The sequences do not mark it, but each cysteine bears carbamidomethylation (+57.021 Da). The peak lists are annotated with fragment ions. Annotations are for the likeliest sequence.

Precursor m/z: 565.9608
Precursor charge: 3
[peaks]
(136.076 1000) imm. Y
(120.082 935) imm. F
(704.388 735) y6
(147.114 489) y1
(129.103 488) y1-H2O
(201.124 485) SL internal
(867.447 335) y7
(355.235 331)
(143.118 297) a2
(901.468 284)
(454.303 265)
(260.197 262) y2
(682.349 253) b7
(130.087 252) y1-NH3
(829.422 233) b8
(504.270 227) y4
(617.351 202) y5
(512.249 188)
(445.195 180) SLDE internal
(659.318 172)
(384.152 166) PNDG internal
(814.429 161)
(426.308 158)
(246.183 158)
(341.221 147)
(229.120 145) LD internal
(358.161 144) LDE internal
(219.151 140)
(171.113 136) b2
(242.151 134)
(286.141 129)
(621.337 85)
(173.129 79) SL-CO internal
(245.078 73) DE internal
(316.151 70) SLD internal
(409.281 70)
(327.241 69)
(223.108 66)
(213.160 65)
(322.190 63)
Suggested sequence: GIKPNDGFYSLDEIK
P(correct): 0.99
Theoretical neutral mass: 1694.8516 Da | Precursor mass error: +5.3 ppm | Matched intensity: 73% | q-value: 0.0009 | Order taken from the database: G1-I2, K3-G7, D12-E13

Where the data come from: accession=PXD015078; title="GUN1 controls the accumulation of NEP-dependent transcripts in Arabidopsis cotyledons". Material from Arabidopsis thaliana was analysed. The sample: strain: Col-0; genotype: wild type; material: seedlings (cotyledons); treatment: lincomycin; time: 6 days after sowing; extract: soluble protein fraction. The digest was prepared with trypsin. Spectrometer: Q Exactive.